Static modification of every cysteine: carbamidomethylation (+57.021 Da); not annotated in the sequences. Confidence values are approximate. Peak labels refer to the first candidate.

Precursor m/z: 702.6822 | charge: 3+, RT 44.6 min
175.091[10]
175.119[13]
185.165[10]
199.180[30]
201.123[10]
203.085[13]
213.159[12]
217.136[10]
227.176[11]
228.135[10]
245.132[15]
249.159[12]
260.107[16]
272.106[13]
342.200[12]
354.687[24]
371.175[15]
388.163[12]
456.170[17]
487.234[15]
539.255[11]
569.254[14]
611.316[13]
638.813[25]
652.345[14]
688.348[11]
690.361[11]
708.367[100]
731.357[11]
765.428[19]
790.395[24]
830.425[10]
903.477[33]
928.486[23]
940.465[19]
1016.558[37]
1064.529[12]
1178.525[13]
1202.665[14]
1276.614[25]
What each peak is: {"611.32": "y5", "708.37": "y6", "354.69": "y6 2+", "1064.53": "y9", "1276.61": "y11", "638.81": "y11 2+", "688.35": "y12 2+", "260.11": "b3", "388.16": "b4", "487.23": "b5", "731.36": "b7", "830.43": "b8", "690.36": "y6-H2O", "456.17": "internal PDEN", "569.25": "internal PDENI"}
Top candidate: AGMQVIMVPDENIPPEHTK
Probability correct: 90%
Runners-up: n/a
Formula: C91H148N24O29S2
Monoisotopic mass: 2105.0285 Da
Mass error: -1.8 ppm
Intensity explained: 44%
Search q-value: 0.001
Protein's organism: Psylliodes chrysocephalus
Precursor neutral mass: 2105.025 Da
Residues whose order the peaks leave open: A1-M3, I6-M7, P9-D10, E11-I13, P15-K19
Likely interfering peptide: MASVLLNDTEIAK (2+), giving b2 203.09, y7 790.40, y8 903.48, y9 1016.56, y11 1202.67

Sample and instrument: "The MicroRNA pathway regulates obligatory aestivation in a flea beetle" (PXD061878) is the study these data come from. The sample is from Psylliodes chrysocephalus. The sample: material: whole body, adult females (pool of 4). Digestion: trypsin. Instrument and fragmentation method: Q Exactive, HCD.